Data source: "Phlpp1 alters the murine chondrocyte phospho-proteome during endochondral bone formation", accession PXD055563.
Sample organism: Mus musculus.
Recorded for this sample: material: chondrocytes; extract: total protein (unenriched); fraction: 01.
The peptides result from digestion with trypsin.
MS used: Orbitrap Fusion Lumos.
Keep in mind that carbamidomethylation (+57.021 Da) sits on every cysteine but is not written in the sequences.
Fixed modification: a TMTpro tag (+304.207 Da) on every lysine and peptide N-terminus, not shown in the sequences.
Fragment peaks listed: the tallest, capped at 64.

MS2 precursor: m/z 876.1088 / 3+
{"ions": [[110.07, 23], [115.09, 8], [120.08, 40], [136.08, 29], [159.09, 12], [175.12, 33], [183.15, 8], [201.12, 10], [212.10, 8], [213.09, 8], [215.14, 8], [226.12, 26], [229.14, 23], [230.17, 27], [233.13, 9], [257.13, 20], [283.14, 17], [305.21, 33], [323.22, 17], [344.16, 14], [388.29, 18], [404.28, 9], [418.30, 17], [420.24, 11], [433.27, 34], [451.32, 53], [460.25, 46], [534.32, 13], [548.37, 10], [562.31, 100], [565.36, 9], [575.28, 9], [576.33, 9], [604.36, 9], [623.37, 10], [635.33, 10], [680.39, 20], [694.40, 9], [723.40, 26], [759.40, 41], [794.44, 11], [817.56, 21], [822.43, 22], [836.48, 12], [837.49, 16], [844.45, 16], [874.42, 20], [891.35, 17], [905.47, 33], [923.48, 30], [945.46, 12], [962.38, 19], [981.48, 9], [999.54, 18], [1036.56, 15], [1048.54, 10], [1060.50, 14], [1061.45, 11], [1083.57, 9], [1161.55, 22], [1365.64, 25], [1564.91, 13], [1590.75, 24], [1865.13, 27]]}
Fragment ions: {"175.12": "y1", "460.25": "y4", "575.28": "y5", "759.40": "y7", "874.42": "y8", "1060.50": "y9", "1161.55": "y10", "1365.64": "y12", "1590.75": "y14", "433.27": "b1", "562.31": "b2", "822.43": "b4", "923.48": "b5", "1036.56": "b6", "905.47": "b5-H2O", "534.32": "a2", "794.44": "a4", "215.14": "int TL", "226.12": "int PQ", "283.14": "int PQG", "120.08": "imm. F", "136.08": "imm. Y", "159.09": "imm. W", "305.21": "cleaved tag"}
Leading candidate: QEPYTLPQGFTWDALDLGDR - confident, 99%
PTMs: only the fixed ones
Elemental formula: C113[13C]7H177N27[15N]2O37
Precursor error: +0.4 ppm
Cleavages seen: 13 of 19
Source protein: Glycylpeptide N-tetradecanoyltransferase 1 (Nmt1, O70310)
Taxon: Mus musculus